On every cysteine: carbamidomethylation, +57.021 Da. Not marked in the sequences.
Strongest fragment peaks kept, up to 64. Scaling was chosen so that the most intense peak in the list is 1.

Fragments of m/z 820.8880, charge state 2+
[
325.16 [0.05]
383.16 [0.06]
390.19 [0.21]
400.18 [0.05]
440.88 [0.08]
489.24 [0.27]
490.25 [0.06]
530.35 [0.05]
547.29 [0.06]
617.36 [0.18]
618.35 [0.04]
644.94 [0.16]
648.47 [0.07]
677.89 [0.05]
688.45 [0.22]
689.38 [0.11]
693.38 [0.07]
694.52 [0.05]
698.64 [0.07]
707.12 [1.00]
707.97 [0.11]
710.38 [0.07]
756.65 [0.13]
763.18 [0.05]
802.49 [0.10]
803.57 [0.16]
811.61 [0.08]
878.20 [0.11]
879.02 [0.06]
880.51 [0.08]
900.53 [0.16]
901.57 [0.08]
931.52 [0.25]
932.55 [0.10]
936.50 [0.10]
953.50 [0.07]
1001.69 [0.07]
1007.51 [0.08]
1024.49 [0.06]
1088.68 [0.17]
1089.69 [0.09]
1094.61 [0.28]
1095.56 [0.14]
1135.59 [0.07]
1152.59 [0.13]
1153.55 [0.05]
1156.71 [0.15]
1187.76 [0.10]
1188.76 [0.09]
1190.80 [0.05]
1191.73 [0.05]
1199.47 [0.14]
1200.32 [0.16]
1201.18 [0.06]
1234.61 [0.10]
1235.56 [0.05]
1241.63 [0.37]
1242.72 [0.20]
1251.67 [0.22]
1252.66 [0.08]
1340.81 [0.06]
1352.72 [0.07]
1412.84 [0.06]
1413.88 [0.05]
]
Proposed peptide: GNEVFYNEAQVTNR
P(correct): 0.99
Lower-ranked matches: none in contention
Modifications: none
Chemical formula: C70H105N21O25
Share of listed intensity explained: 50%
Bonds covered: 9 of 13
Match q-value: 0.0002
Protein: tRNA (guanine(26)-N(2))-dimethyltransferase (CHLRE_10g422000v5, A0A2K3D992)
Neutral mass: 1639.761 Da
Order not shown by the fragments: G1-E3, N7-E8, N13-R14
Fragment annotation:
  390.19 y3
  489.24 y4
  617.36 y5
  688.45 y6
  931.52 y8
  1094.61 y9
  1241.63 y10
  1340.81 y11
  400.18 b4
  547.29 b5
  710.38 b6
  953.50 b8
  1024.49 b9
  1152.59 b10
  1251.67 b11
  1352.72 b12
  383.16 b4-NH3
  530.35 b5-NH3
  693.38 b6-NH3
  936.50 b8-NH3
  1007.51 b9-NH3
  1135.59 b10-NH3
  1234.61 b11-NH3
  490.25 y4 13C
  618.35 y5 13C
  689.38 y6 13C
  932.55 y8 13C
  1095.56 y9 13C
  1153.55 b10 13C
  1235.56 b11-NH3 13C
  1242.72 y10 13C
  1252.66 b11 13C

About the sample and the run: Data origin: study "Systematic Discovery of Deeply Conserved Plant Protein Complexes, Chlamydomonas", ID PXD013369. Species: Chlamydomonas reinhardtii. Sample details: run type: fraction series; strain: UTEX 2337 (cell wall-less); material: whole cells; extract: nuclear extract (CelLytic PN kit); method: size exclusion fractionation (BioSep-SEC-s4000), Orbitrap Fusion; fraction: 27. The digesting enzyme was trypsin. The fragment scans are low resolution (about ±0.5 m/z).